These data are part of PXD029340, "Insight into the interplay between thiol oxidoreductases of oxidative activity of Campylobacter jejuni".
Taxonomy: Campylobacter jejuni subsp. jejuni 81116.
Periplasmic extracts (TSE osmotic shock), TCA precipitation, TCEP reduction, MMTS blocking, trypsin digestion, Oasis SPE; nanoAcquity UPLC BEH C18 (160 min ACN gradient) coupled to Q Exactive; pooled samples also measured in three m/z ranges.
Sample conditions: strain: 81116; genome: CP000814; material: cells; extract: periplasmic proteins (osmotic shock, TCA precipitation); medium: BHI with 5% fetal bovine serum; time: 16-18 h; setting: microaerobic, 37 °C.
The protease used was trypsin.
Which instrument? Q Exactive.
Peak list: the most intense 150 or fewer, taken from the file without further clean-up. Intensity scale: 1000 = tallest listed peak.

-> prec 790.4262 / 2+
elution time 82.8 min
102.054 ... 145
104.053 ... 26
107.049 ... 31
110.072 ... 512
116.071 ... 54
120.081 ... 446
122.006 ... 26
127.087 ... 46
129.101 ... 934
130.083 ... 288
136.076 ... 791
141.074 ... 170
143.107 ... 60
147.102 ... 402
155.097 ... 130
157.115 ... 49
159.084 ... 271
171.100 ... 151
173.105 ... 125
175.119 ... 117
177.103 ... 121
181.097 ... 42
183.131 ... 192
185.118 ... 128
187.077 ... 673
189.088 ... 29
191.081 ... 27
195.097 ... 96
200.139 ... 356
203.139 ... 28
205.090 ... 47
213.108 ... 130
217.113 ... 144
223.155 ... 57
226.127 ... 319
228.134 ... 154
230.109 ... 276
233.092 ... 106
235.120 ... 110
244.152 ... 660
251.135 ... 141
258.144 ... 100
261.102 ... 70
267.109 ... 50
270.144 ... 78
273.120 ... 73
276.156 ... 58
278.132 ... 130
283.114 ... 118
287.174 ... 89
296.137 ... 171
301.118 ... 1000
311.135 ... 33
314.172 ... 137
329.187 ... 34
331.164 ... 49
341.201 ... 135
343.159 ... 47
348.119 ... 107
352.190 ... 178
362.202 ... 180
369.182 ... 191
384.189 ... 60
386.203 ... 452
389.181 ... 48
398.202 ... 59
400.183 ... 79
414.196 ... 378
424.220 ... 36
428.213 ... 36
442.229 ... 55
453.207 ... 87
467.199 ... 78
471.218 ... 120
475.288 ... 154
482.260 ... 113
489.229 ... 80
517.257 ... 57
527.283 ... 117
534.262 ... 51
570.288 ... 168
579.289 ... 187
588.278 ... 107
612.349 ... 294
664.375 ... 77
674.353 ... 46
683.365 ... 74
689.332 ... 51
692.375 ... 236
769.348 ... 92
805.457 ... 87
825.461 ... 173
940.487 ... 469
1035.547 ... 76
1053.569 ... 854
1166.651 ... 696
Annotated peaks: {"102.05": "imm(E)", "110.07": "imm(H)", "200.14": "y2-H2O", "258.14": "y3-NH3", "273.12": "a3", "301.12": "b3", "343.16": "int(IDN)", "362.20": "y4", "386.20": "a4", "414.20": "b4", "442.23": "int(IDNV)", "475.29": "y5", "527.28": "b5", "612.35": "y6", "825.46": "y8", "940.49": "y9", "1035.55": "y10-H2O", "1053.57": "y10", "1166.65": "y11"}
Possible identities:
1. GENIIIDNVHLSGAK	confident
Modified residues: none | Chemical formula: C68H114N20O23 | Theoretical neutral mass: 1578.8366 Da | Bonds covered: 8 of 14 | Neutral mass: 1578.838 Da | Residues the ladder does not order: G1-N3, N8-V9, S12-K15